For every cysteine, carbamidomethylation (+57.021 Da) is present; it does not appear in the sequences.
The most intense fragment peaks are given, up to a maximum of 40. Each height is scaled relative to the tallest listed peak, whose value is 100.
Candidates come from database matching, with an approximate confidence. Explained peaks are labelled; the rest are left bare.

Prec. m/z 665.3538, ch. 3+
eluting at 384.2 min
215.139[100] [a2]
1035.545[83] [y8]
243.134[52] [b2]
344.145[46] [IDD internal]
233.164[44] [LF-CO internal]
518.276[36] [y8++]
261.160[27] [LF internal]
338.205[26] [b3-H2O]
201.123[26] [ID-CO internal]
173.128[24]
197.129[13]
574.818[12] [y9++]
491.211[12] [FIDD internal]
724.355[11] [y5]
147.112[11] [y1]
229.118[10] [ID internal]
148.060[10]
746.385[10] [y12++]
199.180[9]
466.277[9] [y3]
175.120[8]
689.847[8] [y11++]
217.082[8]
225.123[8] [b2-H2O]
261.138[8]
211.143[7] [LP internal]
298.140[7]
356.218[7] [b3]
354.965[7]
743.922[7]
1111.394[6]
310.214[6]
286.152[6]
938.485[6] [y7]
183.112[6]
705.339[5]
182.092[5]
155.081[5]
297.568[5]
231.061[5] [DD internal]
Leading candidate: EILFIDDLPTIEEYRK
Confidence in the match: 0.99
PTMs: none
Molecular formula: C92H144N20O29
Theoretical neutral mass: 1993.0408 Da
Error: -0.6 ppm
Bonds covered: 10 of 15
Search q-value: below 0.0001
Protein match: Methyltransferase type 11 domain-containing protein (TRIADDRAFT_61143, B3SA59)
Position in protein: 187-202
Residues whose order the peaks leave open: E1-I2, T10-I11, Y14-R15

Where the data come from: Source organism: Trichoplax sp. H2. Sample conditions: material: whole animals. The digest was prepared with trypsin. MS/MS on Q Exactive, fragmentation by HCD.